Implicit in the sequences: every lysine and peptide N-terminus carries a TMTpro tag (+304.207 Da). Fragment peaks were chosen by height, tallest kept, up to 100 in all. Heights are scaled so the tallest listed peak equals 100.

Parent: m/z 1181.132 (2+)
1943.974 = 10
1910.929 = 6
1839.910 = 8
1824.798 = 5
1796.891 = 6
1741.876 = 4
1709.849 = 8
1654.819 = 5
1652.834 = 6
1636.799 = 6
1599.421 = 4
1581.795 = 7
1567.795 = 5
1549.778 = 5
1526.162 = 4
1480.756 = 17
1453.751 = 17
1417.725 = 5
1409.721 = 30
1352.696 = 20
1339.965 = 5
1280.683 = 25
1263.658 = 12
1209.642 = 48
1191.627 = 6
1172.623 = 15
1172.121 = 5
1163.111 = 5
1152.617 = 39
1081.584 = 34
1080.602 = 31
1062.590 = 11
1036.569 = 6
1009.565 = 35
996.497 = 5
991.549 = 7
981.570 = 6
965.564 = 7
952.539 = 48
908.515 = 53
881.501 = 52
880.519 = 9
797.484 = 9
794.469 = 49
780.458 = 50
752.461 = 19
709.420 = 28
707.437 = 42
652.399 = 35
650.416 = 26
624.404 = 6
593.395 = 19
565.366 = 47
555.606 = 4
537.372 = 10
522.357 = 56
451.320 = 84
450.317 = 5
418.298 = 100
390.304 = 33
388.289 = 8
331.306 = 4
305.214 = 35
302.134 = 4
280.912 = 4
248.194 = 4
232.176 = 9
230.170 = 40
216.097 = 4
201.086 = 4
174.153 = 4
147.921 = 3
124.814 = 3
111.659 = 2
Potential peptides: {"LDEDASPLHPTSSQQK": "90%"}
PTMs: only the fixed ones
Formula: C89[13C]14H167N23[15N]4O35
Backbone bonds with an ion: 5 of 15
Organism: Mus musculus
Observed mass: 2360.249 Da
Fragment ions: 418.30: b(1) | 451.32: y(1) | 881.50: y(5) | 794.47: y(4) | 707.44: y(3) | 305.21: intact tag | 390.30: a(1) | 1480.76: b(11) | 1172.62: parent-NH3 2+ | 1943.97: y(15) | 1636.80: b(13)-H2O | 1910.93: b(15) | 1567.80: b(12) | 1549.78: b(12)-H2O | 1654.82: b(13) | 1172.12: parent-H2O 2+

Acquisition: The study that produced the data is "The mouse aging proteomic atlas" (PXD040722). Sampled organism(s): Mus musculus. Recorded for this sample: strain: C57BL/6J; genotype: wild type; mixed in run: ages 6, 15, 24 and 30 months. Proteins were digested with trypsin. Data acquired on Orbitrap Fusion Lumos.